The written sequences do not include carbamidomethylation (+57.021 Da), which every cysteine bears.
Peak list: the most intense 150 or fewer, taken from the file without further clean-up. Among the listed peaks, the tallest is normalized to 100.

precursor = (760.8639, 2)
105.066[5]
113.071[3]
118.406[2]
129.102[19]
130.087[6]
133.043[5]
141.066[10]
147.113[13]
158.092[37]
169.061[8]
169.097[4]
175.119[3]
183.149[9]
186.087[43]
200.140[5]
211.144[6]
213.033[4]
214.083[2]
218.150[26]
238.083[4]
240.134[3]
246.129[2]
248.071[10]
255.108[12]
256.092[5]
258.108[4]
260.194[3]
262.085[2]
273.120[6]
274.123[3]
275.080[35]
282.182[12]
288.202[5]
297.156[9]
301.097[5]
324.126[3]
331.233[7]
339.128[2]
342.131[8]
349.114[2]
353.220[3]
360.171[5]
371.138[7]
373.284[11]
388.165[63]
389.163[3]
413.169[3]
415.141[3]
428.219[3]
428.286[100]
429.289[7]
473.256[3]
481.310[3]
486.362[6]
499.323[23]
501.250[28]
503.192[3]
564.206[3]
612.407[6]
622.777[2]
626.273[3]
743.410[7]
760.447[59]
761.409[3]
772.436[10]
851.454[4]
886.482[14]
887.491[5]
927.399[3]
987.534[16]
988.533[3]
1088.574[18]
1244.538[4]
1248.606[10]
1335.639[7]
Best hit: NASCTTNCLAPLAK - 99%
Molecular formula: C61H105N19O22S2 | Calculated mass: 1519.7123 Da | Bonds covered: 12 of 13 | Termini: one end was not made by the enzyme | Order not fixed by the main ion series: N1-A2
Assignments:
| m/z | ion |
|---|---|
| 428.29 | y4 |
| 388.17 | internal-NCL |
| 186.09 | b2 |
| 158.09 | a2 |
| 275.08 | internal-NC |
| 218.15 | y2 |
| 499.32 | y5 |
| 129.10 | y1-H2O |
| 1088.57 | y10 |
| 987.53 | y9 |
| 886.48 | y8 |
| 147.11 | y1 |
| 255.11 | b3-H2O |
| 282.18 | internal-LAP |
| 248.07 | internal-SC |
| 1248.61 | y11 |
| 772.44 | y7 |
| 183.15 | internal-PL-CO |
| 169.06 | b2-NH3 |
| 1335.64 | y12 |
| 429.29 | y4 13C |
| 331.23 | y3 |
| 130.09 | y1-NH3 |
| 211.14 | internal-PL |
| 273.12 | b3 |
| 612.41 | y6 |
| 133.04 | immonium C(cam) |
| 200.14 | y2-H2O |
| 256.09 | b3-NH3 |
| 887.49 | y8 13C |
| 169.10 | internal-AP |
| 274.12 | internal-CL |
| 415.14 | b4-H2O |
| 988.53 | y9 13C |
| 353.22 | internal-APLA |
| 262.09 | internal-CT |
| 246.13 | internal-CL-CO |

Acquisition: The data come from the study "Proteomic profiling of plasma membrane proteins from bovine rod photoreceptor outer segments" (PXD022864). The study covers Bos taurus and Mus musculus. Recorded for this sample: material: retina serial section; section number: 5. Proteolysis was carried out with trypsin. MS2 spectra: HCD, acquired on Q Exactive HF.